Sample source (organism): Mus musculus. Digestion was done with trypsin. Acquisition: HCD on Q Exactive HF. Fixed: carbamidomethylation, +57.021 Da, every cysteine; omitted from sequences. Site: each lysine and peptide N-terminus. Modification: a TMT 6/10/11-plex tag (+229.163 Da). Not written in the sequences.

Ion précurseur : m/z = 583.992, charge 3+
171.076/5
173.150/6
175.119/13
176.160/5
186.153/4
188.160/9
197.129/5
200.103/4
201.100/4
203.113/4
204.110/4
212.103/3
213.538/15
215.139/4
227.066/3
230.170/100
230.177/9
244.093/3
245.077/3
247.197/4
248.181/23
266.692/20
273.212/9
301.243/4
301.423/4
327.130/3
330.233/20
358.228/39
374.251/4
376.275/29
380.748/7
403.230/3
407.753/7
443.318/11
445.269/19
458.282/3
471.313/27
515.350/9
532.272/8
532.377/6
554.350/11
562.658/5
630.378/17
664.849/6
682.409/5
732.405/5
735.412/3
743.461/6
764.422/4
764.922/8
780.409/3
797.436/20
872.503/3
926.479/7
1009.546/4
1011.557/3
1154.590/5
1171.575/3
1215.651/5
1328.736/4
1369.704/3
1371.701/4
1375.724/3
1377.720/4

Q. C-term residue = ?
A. The residue is lysine (K).

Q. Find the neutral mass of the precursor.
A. Computed: 1748.954 Da. Method: (m/z − 1.00728) × 3.

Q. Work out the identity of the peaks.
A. 376.275 = y1, 532.377 = y2, 266.692 = y2++, 380.748 = y4++, 445.269 = y5++, 358.228 = b1, 471.313 = b2, 515.350 = y2-NH3, 630.378 = y3-NH3, 743.461 = y4-NH3, 872.503 = y5-NH3, 1215.651 = y8-CH4SO, 1328.736 = y9-CH4SO, 554.350 = b3-CH4SO, 682.409 = b4-CH4SO, 797.436 = b5-CH4SO, 926.479 = b6-CH4SO, 1154.590 = b8-CH4SO, 330.233 = a1, 443.318 = a2, 562.658 = p-CH4SO+++, 230.170 = tag ion

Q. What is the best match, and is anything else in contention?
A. QLM(ox)QDELDRK
Match confidence: high

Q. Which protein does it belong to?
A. Unconventional myosin-Va (Myo5a, Q99104), residues 1170 to 1179.